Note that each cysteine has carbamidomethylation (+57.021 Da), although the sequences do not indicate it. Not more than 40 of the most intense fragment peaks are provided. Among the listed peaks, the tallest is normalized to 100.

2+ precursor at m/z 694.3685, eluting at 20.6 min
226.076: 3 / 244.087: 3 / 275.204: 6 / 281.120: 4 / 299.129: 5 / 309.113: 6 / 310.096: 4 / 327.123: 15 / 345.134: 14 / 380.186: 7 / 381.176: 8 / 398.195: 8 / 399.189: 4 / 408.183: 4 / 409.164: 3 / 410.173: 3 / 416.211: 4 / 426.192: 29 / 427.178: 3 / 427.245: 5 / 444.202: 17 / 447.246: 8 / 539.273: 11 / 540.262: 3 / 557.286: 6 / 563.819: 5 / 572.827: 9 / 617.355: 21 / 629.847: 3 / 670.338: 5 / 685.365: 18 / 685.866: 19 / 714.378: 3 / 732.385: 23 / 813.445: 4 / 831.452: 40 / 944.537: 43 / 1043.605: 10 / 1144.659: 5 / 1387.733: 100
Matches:
1. ENTVIVDGLGDKK: near certain
PTMs: none
Molecular formula: C59H102N16O22
Theoretical neutral mass: 1386.7355 Da
Mass error: -9.4 ppm
Matched intensity: 87%
Ion assignments:
mz,ion
275.204,y2
447.246,y4
617.355,y6
732.385,y7
831.452,y8
944.537,y9
1043.605,y10
1144.659,y11
572.827,y11^2
629.847,y12^2
244.087,b2
345.134,b3
444.202,b4
557.286,b5
714.378,y7-H2O
813.445,y8-H2O
563.819,y11-H2O^2
226.076,b2-H2O
327.123,b3-H2O
426.192,b4-H2O
427.178,b4-NH3
539.273,b5-H2O
540.262,b5-NH3
416.211,a4
685.365,parent-H2O^2
685.866,parent-NH3^2
1387.733,parent

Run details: Proteins were proteolysed with trypsin.